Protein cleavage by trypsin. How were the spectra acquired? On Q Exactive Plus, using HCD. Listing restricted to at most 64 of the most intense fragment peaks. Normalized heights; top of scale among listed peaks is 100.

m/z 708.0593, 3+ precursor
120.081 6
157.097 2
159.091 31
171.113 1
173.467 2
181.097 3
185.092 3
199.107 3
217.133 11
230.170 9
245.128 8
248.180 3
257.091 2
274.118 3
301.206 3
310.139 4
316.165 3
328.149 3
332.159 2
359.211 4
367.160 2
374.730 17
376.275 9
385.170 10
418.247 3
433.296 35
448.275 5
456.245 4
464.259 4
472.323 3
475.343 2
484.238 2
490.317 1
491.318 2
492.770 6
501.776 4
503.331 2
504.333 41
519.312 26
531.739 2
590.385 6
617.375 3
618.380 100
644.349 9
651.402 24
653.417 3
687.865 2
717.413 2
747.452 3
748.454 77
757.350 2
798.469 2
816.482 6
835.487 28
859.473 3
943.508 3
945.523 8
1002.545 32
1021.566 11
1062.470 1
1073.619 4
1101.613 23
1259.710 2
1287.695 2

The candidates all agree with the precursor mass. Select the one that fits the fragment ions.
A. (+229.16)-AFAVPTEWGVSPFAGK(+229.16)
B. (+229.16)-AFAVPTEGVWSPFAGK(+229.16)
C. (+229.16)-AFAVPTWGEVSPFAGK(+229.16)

B ((+229.16)-AFAVPTEGVWSPFAGK(+229.16)).

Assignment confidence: 0.99
Assigned peaks:
- 120.081: imm F
- 157.097: internal GV
- 159.091: imm W
- 171.113: internal AV
- 181.097: internal PT-H2O
- 185.092: internal SP
- 199.107: internal PT
- 217.133: internal PF-CO
- 230.170: whole tag
- 245.128: internal PF
- 274.118: internal WS
- 301.206: b1
- 310.139: internal PTE-H2O
- 316.165: internal PFA
- 328.149: internal PTE
- 332.159: internal SPF
- 374.730: y5²⁺
- 376.275: y1
- 385.170: internal PTEG
- 418.247: y6²⁺
- 433.296: y2
- 448.275: b2
- 484.238: internal PTEGV
- 491.318: a3
- 504.333: y3
- 519.312: b3
- 590.385: a4
- 618.380: b4
- 651.402: y4
- 748.454: y5
- 798.469: b6-H2O
- 816.482: b6
- 835.487: y6
- 945.523: b7
- 1002.545: b8
- 1021.566: y7
- 1073.619: a9
- 1101.613: b9
- 1287.695: b10